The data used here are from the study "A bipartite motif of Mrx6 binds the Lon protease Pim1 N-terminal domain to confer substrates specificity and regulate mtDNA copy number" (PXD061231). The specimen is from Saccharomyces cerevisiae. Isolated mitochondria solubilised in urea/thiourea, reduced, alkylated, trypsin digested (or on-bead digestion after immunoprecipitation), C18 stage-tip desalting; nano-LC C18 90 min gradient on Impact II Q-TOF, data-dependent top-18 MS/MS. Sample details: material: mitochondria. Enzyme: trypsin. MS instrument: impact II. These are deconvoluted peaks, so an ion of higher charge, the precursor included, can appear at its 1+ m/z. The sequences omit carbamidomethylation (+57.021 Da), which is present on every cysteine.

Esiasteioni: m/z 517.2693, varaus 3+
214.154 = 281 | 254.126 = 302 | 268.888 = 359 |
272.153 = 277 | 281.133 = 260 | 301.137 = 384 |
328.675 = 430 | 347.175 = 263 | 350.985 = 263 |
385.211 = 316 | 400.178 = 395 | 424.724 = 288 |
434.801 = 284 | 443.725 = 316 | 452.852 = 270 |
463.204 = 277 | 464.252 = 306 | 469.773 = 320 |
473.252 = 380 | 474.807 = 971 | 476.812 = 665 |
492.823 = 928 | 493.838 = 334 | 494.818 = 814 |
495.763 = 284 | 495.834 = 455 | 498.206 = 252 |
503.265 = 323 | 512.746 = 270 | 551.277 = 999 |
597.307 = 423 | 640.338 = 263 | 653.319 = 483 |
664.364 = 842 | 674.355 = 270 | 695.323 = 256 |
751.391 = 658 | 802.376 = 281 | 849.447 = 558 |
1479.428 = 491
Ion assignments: 464.25 = y(4); 551.28 = y(5) +S; 664.36 = y(6) +I; 751.39 = y(7) +S; 424.72 = y(8)²⁺ +P; 640.34 = y(13)²⁺; 443.73 = b(9)²⁺; 254.13 = b(2)-NH3; 597.31 = b(6)-H2O; 385.21 = internal SPSI
Likeliest peptide: NRASVSSPSISTTSR
Conf.: probable
Molecular formula: C61H108N22O25; Calculated monoisotopic mass: 1548.7856 Da; Cleavages seen: 6 of 14; Organism: Saccharomyces cerevisiae; Neutral mass: 1548.786 Da; Order taken from the database: N1-R2, A3-S7, T12-R15